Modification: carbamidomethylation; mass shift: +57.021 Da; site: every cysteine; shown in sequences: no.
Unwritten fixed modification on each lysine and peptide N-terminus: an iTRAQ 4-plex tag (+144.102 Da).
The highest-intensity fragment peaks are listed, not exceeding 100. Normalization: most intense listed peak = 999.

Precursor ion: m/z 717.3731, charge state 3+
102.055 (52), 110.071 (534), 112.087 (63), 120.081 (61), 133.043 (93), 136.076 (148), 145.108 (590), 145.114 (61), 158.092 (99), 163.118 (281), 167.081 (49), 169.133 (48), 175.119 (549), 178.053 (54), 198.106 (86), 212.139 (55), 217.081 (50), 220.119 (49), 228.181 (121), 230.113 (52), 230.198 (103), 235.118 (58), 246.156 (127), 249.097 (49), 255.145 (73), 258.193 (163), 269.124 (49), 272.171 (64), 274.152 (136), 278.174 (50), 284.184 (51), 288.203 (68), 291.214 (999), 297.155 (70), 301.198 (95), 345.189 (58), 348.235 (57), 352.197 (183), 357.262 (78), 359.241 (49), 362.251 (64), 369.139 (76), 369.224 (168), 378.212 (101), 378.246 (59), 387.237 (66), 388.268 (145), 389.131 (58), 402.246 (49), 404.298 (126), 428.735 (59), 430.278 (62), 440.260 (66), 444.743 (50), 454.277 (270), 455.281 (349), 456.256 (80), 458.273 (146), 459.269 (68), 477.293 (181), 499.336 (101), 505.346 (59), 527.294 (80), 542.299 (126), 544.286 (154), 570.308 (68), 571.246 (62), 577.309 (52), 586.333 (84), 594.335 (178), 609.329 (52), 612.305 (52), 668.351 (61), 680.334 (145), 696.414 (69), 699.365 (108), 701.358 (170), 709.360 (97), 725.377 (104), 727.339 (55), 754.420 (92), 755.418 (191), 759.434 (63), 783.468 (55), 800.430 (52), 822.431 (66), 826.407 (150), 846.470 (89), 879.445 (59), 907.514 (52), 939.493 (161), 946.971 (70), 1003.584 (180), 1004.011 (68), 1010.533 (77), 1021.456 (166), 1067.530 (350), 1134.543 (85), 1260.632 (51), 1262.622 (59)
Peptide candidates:
  IVAERPGTN(deam)STGPGPMAPPR	very strong, 98%
Mods: deamidation on N9
Calculated monoisotopic mass: 2149.1072 Da
What each peak is:
mz,ion
145.11,tag ion
175.12,y1
1067.53,y11
352.20,y3-17
369.22,y3
258.19,b1
542.30,b9^2
725.38,y7
230.20,a1
158.09,y1-17
456.26,internal VAER
357.26,b2
255.15,y2-17
946.97,y19^2
696.41,b5-17
822.43,y8
440.26,y4
272.17,y2
112.09,imm R-17
668.35,y6
879.45,y9
102.06,imm E

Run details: Sample organism: Mus musculus. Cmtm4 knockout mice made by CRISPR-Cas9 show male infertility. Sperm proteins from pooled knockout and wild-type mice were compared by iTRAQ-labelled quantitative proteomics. Pooled sperm proteins reduced with DTT, alkylated with iodoacetamide, trypsin digested overnight, iTRAQ labelled; analysed on a Q Exactive. Recorded for this sample: material: sperm; itraq mix: Cmtm4 knockout and wild type. Protease used: trypsin. Instrument: Q Exactive.